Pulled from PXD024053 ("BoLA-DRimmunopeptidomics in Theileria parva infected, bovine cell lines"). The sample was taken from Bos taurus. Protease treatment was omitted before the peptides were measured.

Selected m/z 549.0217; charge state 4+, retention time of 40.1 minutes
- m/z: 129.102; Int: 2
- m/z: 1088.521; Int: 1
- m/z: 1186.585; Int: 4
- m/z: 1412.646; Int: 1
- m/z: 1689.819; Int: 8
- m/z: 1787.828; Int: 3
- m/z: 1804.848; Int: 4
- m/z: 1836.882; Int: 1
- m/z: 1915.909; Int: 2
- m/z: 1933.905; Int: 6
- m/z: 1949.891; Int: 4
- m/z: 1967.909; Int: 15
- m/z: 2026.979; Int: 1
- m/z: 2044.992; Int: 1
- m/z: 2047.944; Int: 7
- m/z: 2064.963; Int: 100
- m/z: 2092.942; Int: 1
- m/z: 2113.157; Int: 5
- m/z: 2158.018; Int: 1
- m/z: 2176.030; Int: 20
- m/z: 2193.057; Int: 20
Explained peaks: 1186.585 -> y9, 1412.646 -> y11-NH3, 1689.819 -> y13, 1787.828 -> y14-NH3, 1804.848 -> y14, 1949.891 -> y15-H2O, 1967.909 -> y15, 2026.979 -> b16-NH3, 2047.944 -> y16-NH3, 2064.963 -> y16, 2193.057 -> prec
Peptide: KPYDFIQDRNRRYYAGM
How sure: highly likely
Mods: none
Chemical formula: C98H145N29O27S
Theoretical neutral mass: 2192.0585 Da
Explained intensity: 80%
Bonds covered: 5 of 16
Observed mass: 2192.058 Da